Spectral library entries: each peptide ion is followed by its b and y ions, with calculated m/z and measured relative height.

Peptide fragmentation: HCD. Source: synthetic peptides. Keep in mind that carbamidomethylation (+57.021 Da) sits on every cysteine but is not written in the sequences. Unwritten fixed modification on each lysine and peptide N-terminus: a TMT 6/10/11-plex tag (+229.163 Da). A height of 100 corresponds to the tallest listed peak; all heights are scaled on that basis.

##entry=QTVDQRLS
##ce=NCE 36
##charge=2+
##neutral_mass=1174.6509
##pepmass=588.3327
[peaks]
219.134 -- 3 y2
358.229 -- 12 b1
459.276 -- 11 b2
479.269 -- 23 b6^2
503.294 -- 99 y4
535.811 -- 3 b7^2
558.345 -- 17 b3
618.321 -- 3 y5
673.372 -- 100 b4
717.389 -- 2 y6
801.430 -- 8 b5
818.437 -- 16 y7
END

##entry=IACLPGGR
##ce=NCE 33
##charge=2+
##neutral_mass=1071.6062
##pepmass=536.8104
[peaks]
175.119 -- 72 y1
232.140 -- 6 y2
289.162 -- 6 y3
343.254 -- 99 b1
386.215 -- 61 y4
414.291 -- 40 b2
499.299 -- 17 y5
574.322 -- 100 b3
659.329 -- 16 y6
687.406 -- 96 b4
730.366 -- 83 y7
841.480 -- 11 b6
898.502 -- 15 b7
END

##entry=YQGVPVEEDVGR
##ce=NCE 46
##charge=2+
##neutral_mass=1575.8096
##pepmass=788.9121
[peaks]
175.119 -- 64 y1
232.140 -- 18 y2
331.209 -- 100 y3
393.234 -- 47 b1
446.236 -- 12 y4
521.292 -- 50 b2
575.278 -- 9 y5
578.314 -- 83 b3
677.382 -- 37 b4
704.321 -- 3 y6
774.435 -- 2 b5
803.389 -- 1 y7
873.503 -- 2 b6
900.442 -- 9 y8
999.511 -- 1 y9
1002.546 -- 1 b7
1056.532 -- 2 y10
END